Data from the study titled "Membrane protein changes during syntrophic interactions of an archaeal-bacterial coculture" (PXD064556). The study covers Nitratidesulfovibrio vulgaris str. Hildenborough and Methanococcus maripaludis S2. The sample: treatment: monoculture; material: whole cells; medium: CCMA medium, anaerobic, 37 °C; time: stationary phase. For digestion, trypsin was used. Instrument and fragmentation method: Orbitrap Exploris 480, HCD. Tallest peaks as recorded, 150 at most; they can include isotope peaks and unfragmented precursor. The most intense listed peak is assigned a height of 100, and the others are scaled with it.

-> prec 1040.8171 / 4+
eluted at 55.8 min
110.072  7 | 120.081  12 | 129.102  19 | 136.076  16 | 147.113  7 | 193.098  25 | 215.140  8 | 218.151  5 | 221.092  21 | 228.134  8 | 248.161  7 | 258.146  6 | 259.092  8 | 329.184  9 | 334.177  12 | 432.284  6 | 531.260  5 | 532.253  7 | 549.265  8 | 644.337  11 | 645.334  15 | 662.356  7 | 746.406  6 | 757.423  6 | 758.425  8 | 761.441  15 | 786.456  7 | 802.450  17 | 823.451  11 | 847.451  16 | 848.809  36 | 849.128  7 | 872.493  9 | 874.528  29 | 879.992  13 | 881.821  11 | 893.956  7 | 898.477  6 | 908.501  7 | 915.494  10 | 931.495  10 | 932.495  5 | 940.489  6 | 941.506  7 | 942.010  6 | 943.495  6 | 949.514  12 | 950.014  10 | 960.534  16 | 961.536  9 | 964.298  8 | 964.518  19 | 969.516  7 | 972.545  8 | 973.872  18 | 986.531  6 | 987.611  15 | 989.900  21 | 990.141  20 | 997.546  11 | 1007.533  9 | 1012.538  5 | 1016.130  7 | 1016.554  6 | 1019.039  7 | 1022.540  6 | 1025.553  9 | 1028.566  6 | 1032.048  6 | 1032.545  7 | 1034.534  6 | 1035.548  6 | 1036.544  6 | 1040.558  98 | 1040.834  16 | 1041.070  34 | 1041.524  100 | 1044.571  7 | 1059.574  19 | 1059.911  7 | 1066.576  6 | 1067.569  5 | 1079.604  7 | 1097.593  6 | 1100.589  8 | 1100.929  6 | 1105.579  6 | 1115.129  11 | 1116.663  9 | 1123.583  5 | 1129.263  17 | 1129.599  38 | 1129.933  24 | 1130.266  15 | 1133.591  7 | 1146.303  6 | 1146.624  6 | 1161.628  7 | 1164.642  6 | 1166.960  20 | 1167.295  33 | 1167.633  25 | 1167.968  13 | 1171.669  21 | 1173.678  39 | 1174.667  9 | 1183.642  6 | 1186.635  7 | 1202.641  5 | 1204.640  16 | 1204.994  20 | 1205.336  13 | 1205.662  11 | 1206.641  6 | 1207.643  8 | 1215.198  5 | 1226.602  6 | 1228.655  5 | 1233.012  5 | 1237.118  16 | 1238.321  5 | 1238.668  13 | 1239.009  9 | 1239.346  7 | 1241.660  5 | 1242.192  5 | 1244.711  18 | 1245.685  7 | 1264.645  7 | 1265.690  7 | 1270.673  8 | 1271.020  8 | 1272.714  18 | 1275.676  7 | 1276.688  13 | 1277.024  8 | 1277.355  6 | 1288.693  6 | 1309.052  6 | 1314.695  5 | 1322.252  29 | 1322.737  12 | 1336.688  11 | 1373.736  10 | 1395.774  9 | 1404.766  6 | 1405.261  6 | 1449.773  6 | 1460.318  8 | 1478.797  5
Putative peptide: GYLNTLISTELFNVLEKNNVPTHLIEYIEPNIM(+15.99)IAK
Assignment confidence: probable
Next best: none in contention
PTMs: oxidation on M33
Error: +11.5 ppm
Backbone bonds with an ion: 19 of 35
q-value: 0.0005
Protein: Phosphoribosylaminoimidazole-succinocarboxamide synthase (purC, Q6LZT3)
Position in protein: 56-91
Fragment matches: 110.072 -> imm. H, 120.081 -> imm. F, 129.102 -> y1-H2O, 136.076 -> imm. Y, 147.113 -> y1, 193.098 -> a2, 218.151 -> y2, 221.092 -> b2, 329.184 -> internal LNT, 334.177 -> b3, 531.260 -> b5-H2O, 549.265 -> b5, 644.337 -> b6-H2O, 645.334 -> b6-NH3, 662.356 -> b6, 757.423 -> b7-H2O, 802.450 -> y7, 931.495 -> y8, 932.495 -> y8 isotope, 949.514 -> y16++, 950.014 -> y16++ isotope, 1016.554 -> b18-H2O++, 1025.553 -> b18++, 1036.544 -> prec-NH3++++, 1044.571 -> y9, 1066.576 -> y27+++, 1123.583 -> b20-NH3++, 1129.263 -> y29+++, 1129.599 -> y29+++ isotope, 1129.933 -> y29+++ 2nd isotope, 1130.266 -> y29+++ 3rd isotope, 1166.960 -> y30+++, 1167.295 -> y30+++ isotope, 1167.633 -> y30+++ 2nd isotope, 1167.968 -> y30+++ 3rd isotope, 1204.640 -> y31+++, 1207.643 -> y10, 1238.321 -> y32+++, 1241.660 -> y21++, 1336.688 -> y11, 1395.774 -> y24-H2O++, 1404.766 -> y24++, 1405.261 -> y24++ isotope, 1449.773 -> y12
Another precursor seems to contribute: VGTIITATGYDEFDATKKEEYGYGVYDNVITTLEVER, 4+, precursor 1040.77. Ions: 258.146 -> b3, 746.406 -> y6, 847.451 -> y7, 960.534 -> y8